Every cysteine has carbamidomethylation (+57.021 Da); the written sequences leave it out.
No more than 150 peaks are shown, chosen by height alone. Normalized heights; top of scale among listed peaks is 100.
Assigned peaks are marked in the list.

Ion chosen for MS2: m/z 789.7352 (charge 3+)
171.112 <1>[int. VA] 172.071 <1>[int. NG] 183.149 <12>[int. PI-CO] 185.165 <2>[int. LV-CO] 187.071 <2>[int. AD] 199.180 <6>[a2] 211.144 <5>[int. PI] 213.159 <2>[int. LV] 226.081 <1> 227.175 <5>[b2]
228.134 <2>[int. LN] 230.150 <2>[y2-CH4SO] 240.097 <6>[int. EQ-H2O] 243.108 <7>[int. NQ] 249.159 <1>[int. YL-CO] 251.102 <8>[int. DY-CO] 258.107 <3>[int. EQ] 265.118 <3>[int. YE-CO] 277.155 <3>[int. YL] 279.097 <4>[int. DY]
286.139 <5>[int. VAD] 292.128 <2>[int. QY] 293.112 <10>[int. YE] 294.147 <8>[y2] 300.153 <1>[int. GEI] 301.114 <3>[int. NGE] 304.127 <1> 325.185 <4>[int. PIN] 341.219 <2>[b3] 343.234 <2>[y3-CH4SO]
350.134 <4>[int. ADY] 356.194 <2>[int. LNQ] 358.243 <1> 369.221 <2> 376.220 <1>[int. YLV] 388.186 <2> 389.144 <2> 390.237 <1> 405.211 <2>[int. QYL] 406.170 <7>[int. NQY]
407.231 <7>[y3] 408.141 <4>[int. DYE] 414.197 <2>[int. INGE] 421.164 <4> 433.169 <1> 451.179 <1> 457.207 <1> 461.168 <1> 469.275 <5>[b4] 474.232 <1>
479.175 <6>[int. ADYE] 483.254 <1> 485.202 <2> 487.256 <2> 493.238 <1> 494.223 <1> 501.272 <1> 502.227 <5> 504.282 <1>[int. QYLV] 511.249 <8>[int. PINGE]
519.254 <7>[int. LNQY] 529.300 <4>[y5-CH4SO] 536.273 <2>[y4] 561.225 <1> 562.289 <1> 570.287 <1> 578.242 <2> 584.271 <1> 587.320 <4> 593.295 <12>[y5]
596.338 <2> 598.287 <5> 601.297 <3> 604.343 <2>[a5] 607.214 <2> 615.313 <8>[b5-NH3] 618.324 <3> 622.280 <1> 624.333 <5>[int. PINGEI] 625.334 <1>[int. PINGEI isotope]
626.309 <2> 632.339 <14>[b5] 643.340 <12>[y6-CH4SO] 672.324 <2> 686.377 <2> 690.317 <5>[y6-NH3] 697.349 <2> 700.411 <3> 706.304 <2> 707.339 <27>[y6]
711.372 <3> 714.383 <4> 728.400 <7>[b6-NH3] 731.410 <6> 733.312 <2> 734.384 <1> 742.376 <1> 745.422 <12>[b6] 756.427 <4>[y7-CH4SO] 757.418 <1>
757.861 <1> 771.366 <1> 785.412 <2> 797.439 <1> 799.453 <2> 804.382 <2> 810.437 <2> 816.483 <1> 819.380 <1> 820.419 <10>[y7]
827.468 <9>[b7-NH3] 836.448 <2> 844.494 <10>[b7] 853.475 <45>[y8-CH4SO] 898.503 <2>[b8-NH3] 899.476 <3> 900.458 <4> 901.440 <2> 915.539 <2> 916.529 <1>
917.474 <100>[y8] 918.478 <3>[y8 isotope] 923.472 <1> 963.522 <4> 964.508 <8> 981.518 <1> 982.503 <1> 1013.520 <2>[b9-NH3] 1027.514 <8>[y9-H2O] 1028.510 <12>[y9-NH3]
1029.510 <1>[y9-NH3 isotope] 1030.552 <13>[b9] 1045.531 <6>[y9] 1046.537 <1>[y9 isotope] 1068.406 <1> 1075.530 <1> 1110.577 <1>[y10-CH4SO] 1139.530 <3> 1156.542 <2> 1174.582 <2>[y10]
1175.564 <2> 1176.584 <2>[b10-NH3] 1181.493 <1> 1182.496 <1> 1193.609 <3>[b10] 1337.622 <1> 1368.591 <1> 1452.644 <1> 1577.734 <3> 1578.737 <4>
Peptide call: LLNQYLVADYEQPINGEIM(+15.99)K
How sure: secure, 99%
Modifications: oxidation on M19
Chemical formula: C106H167N25O34S
Error: +0.4 ppm
Intensity explained: 77%
Bond coverage: 16 of 19
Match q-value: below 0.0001
Protein: Uncharacterized protein (SMACR_04508, A0A8S8ZUT6)
Precursor neutral mass: 2366.184 Da

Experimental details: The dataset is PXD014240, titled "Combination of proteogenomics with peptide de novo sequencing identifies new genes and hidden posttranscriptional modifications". Derived from Sordaria macrospora. Sample details: strain: R19027 (wild type); genotype: wild type; genome: PRJNA391581; material: mycelium; time: 7 days; medium: BMM liquid medium; method: trypsin digestion, pH 8. The enzyme used for digestion was trypsin.